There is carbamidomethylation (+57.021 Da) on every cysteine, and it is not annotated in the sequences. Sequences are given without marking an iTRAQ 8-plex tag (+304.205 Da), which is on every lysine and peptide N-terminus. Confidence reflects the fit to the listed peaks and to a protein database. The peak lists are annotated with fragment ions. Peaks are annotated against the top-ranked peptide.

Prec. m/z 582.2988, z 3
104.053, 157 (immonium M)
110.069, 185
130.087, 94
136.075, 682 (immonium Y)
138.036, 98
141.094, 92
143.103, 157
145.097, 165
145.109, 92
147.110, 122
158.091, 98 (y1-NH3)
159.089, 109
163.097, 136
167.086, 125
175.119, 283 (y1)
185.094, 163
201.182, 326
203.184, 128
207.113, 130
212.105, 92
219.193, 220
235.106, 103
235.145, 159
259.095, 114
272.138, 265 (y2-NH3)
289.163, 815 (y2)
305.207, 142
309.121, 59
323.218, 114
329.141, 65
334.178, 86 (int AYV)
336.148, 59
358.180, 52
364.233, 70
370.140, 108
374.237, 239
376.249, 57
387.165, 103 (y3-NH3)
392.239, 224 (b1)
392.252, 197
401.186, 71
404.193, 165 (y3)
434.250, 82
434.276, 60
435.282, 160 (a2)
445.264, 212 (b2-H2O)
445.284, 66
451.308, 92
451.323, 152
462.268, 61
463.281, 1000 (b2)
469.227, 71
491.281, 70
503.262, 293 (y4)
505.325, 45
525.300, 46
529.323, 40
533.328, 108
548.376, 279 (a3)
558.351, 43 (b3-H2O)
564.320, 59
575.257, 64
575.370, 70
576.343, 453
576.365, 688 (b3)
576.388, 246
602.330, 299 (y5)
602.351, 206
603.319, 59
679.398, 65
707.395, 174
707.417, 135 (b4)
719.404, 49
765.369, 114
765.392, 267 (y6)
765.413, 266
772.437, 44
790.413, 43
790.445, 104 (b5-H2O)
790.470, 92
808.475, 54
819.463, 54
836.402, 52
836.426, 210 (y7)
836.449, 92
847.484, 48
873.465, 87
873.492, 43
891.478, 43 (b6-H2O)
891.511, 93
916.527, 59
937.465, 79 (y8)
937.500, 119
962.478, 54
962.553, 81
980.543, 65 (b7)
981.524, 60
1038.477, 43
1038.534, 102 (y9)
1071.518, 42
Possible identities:
  SALMTTAYVVDNR - very high
PTMs: only the fixed ones
Molecular formula: C68[13C]7H125N20[15N]O24S
Theoretical neutral mass: 1743.9132 Da
Error: -22.1 ppm
Explained intensity: 46%
Backbone bonds with an ion: 12 of 12
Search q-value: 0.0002
Stretches of unproven order: none

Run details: Taxon: Arachis hypogaea. Sample conditions: run type: fraction series; material: shell; extract: high-pH reversed-phase peptide fraction; itraq channels: mixed treatment conditions. Enzymatic digestion was performed using trypsin. The instrument in this experiment was TripleTOF 5600.